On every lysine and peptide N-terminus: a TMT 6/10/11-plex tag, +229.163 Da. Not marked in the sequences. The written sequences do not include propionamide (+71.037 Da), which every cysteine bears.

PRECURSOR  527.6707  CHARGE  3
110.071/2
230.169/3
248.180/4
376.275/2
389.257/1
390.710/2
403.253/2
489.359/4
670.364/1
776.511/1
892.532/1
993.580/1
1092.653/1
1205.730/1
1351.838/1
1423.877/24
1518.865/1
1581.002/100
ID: KSMSTVIK
Est. probability: 50%
Competing matches: KSMSTVLK 40%
I/L variants: identical fragment masses.
Neutral mass: 1579.990 Da
Ion assignments (best match): whole tag 230.169, y1 376.275, b3 2+ 403.253, y2 489.359, y5 776.511, b4 892.532, b5 993.580, b6 1092.653, b7 1205.730, prec 1581.002

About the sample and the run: The biological material was derived from Mus musculus. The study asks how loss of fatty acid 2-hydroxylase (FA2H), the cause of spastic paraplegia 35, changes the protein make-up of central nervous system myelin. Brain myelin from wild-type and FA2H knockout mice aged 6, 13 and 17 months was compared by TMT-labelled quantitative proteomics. Experimental condition: material: brain myelin; mixed conditions: wild type and FA2H knockout at 6, 13 and 17 months. Cleaved with trypsin. The data come from LTQ Orbitrap Velos. Multiply charged fragments may be listed at their singly charged m/z, since the data were charge-deconvoluted.